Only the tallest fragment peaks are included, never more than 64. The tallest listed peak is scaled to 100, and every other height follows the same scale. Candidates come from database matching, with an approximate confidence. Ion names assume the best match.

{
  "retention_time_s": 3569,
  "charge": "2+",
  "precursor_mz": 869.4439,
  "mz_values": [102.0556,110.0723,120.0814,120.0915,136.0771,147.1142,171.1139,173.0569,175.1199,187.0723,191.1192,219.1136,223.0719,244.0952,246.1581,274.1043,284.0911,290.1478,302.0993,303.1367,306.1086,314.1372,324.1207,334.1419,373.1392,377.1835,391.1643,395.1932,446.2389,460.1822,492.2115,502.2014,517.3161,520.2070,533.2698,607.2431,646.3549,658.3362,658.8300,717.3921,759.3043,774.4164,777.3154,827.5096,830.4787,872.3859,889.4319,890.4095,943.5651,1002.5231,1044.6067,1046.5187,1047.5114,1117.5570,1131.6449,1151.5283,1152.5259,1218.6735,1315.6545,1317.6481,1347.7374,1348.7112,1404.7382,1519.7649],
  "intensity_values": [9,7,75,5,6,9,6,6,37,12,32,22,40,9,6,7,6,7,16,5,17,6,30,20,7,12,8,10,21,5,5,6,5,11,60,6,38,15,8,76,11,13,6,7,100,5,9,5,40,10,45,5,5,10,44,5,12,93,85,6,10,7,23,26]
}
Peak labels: y1 +R at 175.1199; y2 +D at 290.1478; y4 +GV at 446.2389; y5 +S at 533.2698; y6 +I at 646.3549; y7 +A at 717.3921; y8 +L at 830.4787; y9 +I at 943.5651; y10 +T at 1044.6067; y11 +S at 1131.6449; y12 +S at 1218.6735; y14 +GE at 1404.7382; y15 +N(+0.98) at 1519.7649; b2 +FA at 219.1136; b3 +N(+0.98) at 334.1419; b4 +G at 391.1643; b5 +E at 520.2070; b6 +S at 607.2431; b5-H2O at 502.2014; b8-H2O at 777.3154; a2 at 191.1192; a5 at 492.2115; int. N(+0.98)G at 173.0569; int. AN(+0.98) at 187.0723; int. AN(+0.98)G at 244.0952; int. GES at 274.1043; int. N(+0.98)GE-H2O at 284.0911; int. N(+0.98)GE at 302.0993; int. AN(+0.98)GE at 373.1392; imm E at 102.0556; imm F at 120.0814
Proposed peptide: FAN(+0.98)GESSTILAISGVDR
How sure: 99%
PTMs: deamidation on N3; Molecular formula: C74H120N20O28; Calculated monoisotopic mass: 1736.8581 Da; Error: +8.7 ppm; Matched intensity: 69%; Backbone bonds with an ion: 14 of 16; Protein: Small ribosomal subunit protein mS29 (RSM23, Q01163)

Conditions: Derived from Saccharomyces cerevisiae. The sample: material: mitochondria; genotype: fmp40 deletion; method: Orbitrap Exploris 480, DDA positive mode. The digest was prepared with trypsin. Method used for fragmentation: HCD.